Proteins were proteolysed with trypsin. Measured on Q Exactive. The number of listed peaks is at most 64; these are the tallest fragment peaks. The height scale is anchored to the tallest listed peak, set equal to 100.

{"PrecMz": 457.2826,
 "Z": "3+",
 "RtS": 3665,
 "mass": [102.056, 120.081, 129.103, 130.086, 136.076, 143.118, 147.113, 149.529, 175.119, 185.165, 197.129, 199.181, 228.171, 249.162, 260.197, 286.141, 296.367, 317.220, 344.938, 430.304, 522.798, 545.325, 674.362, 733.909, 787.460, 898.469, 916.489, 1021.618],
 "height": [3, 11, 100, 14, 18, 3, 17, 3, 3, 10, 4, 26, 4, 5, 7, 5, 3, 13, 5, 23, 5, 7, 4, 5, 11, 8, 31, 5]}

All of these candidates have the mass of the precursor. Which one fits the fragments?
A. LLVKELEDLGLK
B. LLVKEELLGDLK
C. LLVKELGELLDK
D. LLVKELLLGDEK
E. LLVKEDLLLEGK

Option A, LLVKELEDLGLK. Matched b and y ions by option: 9 for A, 6 for B, 5 for C, 5 for D and 4 for E.

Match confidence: high, 99%
Marked peaks: imm. E at 102.056, y1-H2O at 129.103, y1-NH3 at 130.086, y1 at 147.113, a2 at 199.181, internal VK at 228.171, y2 at 260.197, internal DLG at 286.141, y3 at 317.220, y4 at 430.304, y9^2 at 522.798, y5 at 545.325, y6 at 674.362, y7 at 787.460, y8 at 916.489